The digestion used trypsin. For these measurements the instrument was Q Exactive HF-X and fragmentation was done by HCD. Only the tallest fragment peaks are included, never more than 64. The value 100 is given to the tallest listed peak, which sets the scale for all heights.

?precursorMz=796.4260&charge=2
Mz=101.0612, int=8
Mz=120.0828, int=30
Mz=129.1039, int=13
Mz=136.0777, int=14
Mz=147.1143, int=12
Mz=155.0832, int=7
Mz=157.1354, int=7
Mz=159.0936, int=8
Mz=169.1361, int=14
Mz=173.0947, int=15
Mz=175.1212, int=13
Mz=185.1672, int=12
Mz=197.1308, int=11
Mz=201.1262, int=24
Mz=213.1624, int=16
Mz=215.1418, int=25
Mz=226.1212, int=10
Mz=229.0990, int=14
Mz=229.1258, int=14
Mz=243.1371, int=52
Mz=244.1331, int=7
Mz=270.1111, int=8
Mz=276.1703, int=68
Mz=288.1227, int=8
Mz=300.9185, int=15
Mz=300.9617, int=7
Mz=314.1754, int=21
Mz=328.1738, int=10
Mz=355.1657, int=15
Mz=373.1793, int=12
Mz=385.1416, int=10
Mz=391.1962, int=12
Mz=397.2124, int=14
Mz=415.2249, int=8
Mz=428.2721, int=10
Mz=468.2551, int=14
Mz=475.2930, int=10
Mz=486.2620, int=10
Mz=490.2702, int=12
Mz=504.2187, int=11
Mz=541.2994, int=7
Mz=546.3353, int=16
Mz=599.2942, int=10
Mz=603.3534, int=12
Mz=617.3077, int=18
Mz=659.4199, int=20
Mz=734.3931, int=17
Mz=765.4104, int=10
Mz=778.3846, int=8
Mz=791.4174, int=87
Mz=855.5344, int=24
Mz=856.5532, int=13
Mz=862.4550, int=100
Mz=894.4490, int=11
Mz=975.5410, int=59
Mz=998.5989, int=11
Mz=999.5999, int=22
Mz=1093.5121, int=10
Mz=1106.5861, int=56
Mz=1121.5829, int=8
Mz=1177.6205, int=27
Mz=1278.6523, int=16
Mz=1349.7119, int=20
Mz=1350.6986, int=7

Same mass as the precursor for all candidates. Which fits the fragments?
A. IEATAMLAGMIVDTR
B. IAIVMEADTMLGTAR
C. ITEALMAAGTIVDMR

Option A. Number of matched b and y ions: 17 for A, 1 for B and 7 for C.

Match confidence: very high
Annotation: 175.1212: y1, 276.1703: y2, 391.1962: y3, 490.2702: y4, 603.3534: y5, 734.3931: y6, 791.4174: y7, 862.4550: y8, 975.5410: y9, 1106.5861: y10, 1177.6205: y11, 1349.7119: y13, 243.1371: b2, 314.1754: b3, 415.2249: b4, 486.2620: b5, 617.3077: b6, 397.2124: b4-18, 468.2551: b5-18, 599.2942: b6-18, 215.1418: a2, 155.0832: internal AT-18, 173.0947: internal AT, 185.1672: internal IV-28, 213.1624: internal IV, 226.1212: internal ATA-18, 244.1331: internal ATA, 373.1793: internal EATA